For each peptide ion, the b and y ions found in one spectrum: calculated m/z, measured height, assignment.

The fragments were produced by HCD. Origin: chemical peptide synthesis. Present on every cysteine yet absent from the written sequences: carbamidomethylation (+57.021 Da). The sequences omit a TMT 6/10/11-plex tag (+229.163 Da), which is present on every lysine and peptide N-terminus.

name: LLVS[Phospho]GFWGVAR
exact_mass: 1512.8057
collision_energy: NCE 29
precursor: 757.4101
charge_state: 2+
m_z: [175.119, 246.156, 343.254, 402.246, 456.338, 555.407, 588.325, 792.415, 926.495, 959.414]
intensity: [48.0, 16.0, 79.0, 23.0, 61.0, 35.0, 25.0, 100.0, 9.0, 19.0]
ann: ["y1", "y2", "b1", "y4", "b2", "b3", "y5", "y7", "b6", "y8"]

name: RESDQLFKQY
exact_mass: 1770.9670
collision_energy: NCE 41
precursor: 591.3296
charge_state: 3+
m_z: [182.081, 193.639, 258.161, 301.677, 359.190, 423.219, 479.761, 515.314, 553.296, 602.346, 667.398, 717.373, 814.466, 845.431, 927.550, 958.516, 1055.609, 1105.584]
intensity: [7.0, 4.0, 4.0, 5.0, 100.0, 23.0, 10.0, 2.0, 4.0, 2.0, 21.0, 46.0, 18.0, 20.0, 6.0, 6.0, 5.0, 6.0]
ann: ["y1", "b1++", "b2++", "b3++", "b4++", "b5++", "b6++", "b2", "b7++", "b3", "y3", "b4", "y4", "b5", "y5", "b6", "y6", "b7"]

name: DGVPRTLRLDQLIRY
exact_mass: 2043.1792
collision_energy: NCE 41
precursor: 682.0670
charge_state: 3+
m_z: [182.081, 338.182, 345.197, 377.724, 402.219, 428.248, 451.266, 484.790, 501.287, 562.841, 564.350, 595.356, 598.340, 619.383, 645.880, 676.896, 692.409, 740.925, 772.457, 797.467, 807.436, 850.502, 854.009, 855.489, 920.520]
intensity: [23.8, 21.3, 65.0, 20.0, 45.0, 3.8, 12.5, 5.0, 86.2, 6.2, 16.2, 7.5, 8.8, 11.2, 7.5, 37.5, 100.0, 7.5, 6.2, 6.2, 12.5, 8.8, 16.2, 8.8, 16.2]
ann: ["y1", "y2", "b1", "b5++", "b2", "b6++", "y3", "b7++", "b3", "b8++", "y4", "y9++", "b4", "b9++", "y10++", "b10++", "y5", "b11++", "y12++", "b12++", "y6", "y14++", "b13++", "b6", "y7"]

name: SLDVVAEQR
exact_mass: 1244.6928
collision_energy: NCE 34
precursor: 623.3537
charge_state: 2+
m_z: [175.119, 303.178, 317.202, 430.286, 432.220, 503.257, 545.313, 602.326, 644.382, 701.394, 743.450, 814.487, 816.421, 929.505, 943.530, 1071.588]
intensity: [44.3, 100.0, 20.6, 7.2, 2.1, 4.1, 48.5, 5.2, 23.7, 20.6, 16.5, 11.3, 4.1, 4.1, 14.4, 4.1]
ann: ["y1", "y2", "b1", "b2", "y3", "y4", "b3", "y5", "b4", "y6", "b5", "b6", "y7", "y8", "b7", "b8"]

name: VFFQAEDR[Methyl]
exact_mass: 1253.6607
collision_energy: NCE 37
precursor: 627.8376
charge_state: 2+
m_z: [189.135, 304.162, 329.239, 433.204, 476.307, 504.241, 623.375, 632.300, 751.434, 779.368, 822.471, 926.437, 951.514, 1066.541]
intensity: [100.0, 45.0, 44.0, 2.0, 22.0, 4.0, 12.0, 3.0, 10.0, 5.0, 6.0, 13.0, 6.0, 7.0]
ann: ["y1", "y2", "b1", "y3", "b2", "y4", "b3", "y5", "b4", "y6", "b5", "y7", "b6", "b7"]